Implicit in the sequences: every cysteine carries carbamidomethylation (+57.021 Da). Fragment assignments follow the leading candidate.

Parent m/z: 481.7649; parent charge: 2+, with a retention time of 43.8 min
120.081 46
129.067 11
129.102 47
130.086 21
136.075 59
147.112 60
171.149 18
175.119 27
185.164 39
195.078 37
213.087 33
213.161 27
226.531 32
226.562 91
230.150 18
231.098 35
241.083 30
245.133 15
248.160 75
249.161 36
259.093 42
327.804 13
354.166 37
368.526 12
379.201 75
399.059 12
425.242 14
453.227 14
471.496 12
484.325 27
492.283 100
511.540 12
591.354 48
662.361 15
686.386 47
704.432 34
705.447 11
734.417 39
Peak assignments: 492.283 is y4; 248.160 is y2; 379.201 is y3; 147.112 is y1; 591.354 is y5; 129.102 is y1-H2O; 259.093 is b2; 185.164 is internal LV-CO; 354.166 is b3-H2O; 231.098 is a2; 704.432 is y6; 241.083 is b2-H2O; 213.161 is internal LV; 130.086 is y1-NH3; 230.150 is y2-H2O; 245.133 is internal IM; 453.227 is b4-H2O
Potential peptides:
1. EELVIMTK - almost certain, 99%
Formula: C42H75N9O14S
Monoisotopic mass: 961.5154 Da
Cleavages seen: 6 of 7
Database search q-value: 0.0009
Neutral mass: 961.515 Da

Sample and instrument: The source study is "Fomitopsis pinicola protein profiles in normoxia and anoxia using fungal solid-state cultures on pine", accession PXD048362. The sample was obtained from Fomitopsis pinicola. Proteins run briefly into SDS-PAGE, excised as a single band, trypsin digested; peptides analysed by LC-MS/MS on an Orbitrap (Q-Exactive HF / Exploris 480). For digestion, trypsin was used. The instrument in this experiment was Orbitrap Exploris 480.